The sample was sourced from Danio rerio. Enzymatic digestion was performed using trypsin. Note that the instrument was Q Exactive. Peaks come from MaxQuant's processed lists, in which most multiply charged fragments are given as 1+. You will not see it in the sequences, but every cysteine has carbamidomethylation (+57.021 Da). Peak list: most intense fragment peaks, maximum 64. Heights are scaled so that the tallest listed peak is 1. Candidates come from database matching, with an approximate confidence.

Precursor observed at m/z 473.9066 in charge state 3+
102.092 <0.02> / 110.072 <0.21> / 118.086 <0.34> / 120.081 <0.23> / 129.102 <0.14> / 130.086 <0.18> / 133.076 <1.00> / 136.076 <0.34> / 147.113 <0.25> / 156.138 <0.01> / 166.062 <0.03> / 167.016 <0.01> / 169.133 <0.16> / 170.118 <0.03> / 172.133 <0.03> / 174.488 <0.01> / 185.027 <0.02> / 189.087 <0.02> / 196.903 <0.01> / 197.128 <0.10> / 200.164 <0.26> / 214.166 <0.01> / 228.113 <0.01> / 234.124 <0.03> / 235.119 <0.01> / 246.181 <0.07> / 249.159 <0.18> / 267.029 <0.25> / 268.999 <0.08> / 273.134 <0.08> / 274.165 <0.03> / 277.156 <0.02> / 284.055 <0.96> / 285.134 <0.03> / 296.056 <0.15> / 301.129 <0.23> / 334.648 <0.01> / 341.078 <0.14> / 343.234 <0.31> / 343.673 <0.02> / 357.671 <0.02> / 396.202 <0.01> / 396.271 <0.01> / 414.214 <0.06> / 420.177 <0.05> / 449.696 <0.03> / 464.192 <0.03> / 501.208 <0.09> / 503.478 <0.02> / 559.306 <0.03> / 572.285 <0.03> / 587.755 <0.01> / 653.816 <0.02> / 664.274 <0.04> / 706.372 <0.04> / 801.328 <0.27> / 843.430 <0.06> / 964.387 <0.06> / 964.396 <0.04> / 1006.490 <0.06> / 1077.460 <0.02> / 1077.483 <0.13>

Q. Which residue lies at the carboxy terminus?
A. K = lysine.

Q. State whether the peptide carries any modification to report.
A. None to report.

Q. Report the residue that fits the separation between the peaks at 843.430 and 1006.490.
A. The peaks are 163.060 apart, matching tyrosine (Y) with residue mass 163.063.

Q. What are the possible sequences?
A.
1. LYHYHFTDPVK	very high

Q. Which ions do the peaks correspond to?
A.
  147.113 y1
  246.181 y2
  343.234 y3
  559.306 y5
  706.372 y6
  843.430 y7
  1006.490 y8
  572.285 y9^2+
  653.816 y10^2+
  277.156 b2
  414.214 b3
  357.671 b5^2+
  1077.483 b8
  129.102 y1-H2O
  130.086 y1-NH3
  396.202 b3-H2O
  249.159 a2
  464.192 int YHY
  501.208 int HFTD
  110.072 immonium H
  120.081 immonium F
  136.076 immonium Y